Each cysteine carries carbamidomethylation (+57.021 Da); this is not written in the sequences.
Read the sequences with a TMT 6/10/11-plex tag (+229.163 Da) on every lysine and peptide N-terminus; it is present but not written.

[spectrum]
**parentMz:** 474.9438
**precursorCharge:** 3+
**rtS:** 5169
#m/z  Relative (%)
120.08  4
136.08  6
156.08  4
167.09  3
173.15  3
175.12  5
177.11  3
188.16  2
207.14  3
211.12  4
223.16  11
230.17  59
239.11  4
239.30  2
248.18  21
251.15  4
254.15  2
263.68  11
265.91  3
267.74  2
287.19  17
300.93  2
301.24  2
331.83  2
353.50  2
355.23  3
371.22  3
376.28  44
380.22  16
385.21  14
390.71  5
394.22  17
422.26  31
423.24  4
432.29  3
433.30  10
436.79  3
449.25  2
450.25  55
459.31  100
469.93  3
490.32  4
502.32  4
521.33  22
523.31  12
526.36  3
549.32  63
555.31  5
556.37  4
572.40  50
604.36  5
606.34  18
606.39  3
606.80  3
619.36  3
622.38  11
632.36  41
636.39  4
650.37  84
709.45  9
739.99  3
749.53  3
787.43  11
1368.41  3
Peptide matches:
- GYVTHLM[Oxidation]K (firm)
Modifications: oxidation on M7
Monoisotopic mass: 1421.8107 Da
Mass error: -0.8 ppm
Share of listed intensity explained: 78%
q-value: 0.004
Organism: Homo sapiens
Observed mass: 1421.810 Da
Specificity: one end was not made by the enzyme
Annotation: {"y(1)": 376.28, "y(2)": 523.31, "y(3)": 636.39, "b(1)": 287.19, "b(2)": 450.25, "b(3)": 549.32, "b(4)": 650.37, "b(5)": 787.43, "b(5)^2+": 394.22, "y(2)-64": 459.31, "y(3)-64": 572.40, "y(4)-64": 709.45, "b(4)-18": 632.36, "b(5)-18^2+": 385.21, "a(2)": 422.26, "a(3)": 521.33, "a(4)": 622.38, "internal-TH-28": 211.12, "internal-HL-28": 223.16, "internal-TH": 239.11, "internal-HL": 251.15, "Y immonium": 136.08, "whole tag": 230.17}

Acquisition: This one is from Homo sapiens. Sample conditions: material: lung tissue; clinical group: never-smoker lung adenocarcinoma without EGFR or ALK alteration; extract: tryptic peptides, high-pH reversed-phase fraction, global proteome; fraction: 12. Proteolytic enzyme: trypsin. Precursors were fragmented using HCD; instrument: Q Exactive.